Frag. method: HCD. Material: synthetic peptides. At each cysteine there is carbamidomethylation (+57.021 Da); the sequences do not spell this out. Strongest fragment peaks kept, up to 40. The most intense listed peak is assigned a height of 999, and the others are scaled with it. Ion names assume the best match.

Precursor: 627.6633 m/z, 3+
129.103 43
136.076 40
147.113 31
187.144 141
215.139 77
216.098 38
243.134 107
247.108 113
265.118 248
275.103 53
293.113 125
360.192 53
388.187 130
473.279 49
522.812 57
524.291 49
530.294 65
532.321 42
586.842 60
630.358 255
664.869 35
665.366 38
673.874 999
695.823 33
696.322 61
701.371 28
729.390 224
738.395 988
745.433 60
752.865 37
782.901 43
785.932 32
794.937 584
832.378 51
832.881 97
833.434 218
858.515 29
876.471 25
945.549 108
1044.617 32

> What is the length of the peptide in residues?
Its length is 16 residues.

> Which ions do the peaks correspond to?
y1 +K at 147.113; y4 +TRQ at 532.321; y6 +NV at 745.433; y7 +L at 858.515; y8 +S at 945.549; y8²⁺ at 473.279; y9 +V at 1044.617; y9²⁺ at 522.812; y10²⁺ +Q at 586.842; y11²⁺ +S at 630.358; y12²⁺ +S at 673.874; y13²⁺ +E at 738.395; y14²⁺ +L at 794.937; y14³⁺ at 530.294; y15²⁺ +Y at 876.471; b2 +EY at 293.113; y1-H2O at 129.103; y12-H2O²⁺ at 664.869; y12-NH3²⁺ at 665.366; y13-H2O²⁺ at 729.390; y14-H2O²⁺ at 785.932; b2-H2O at 275.103; b3-H2O at 388.187; a2 at 265.118; int LE-CO at 215.139; int SQ at 216.098; int LE at 243.134; immonium Y at 136.076

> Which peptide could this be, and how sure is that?
EYLESSQVSLNVTRQK
Confidence: 99%
Lower-ranked matches: none found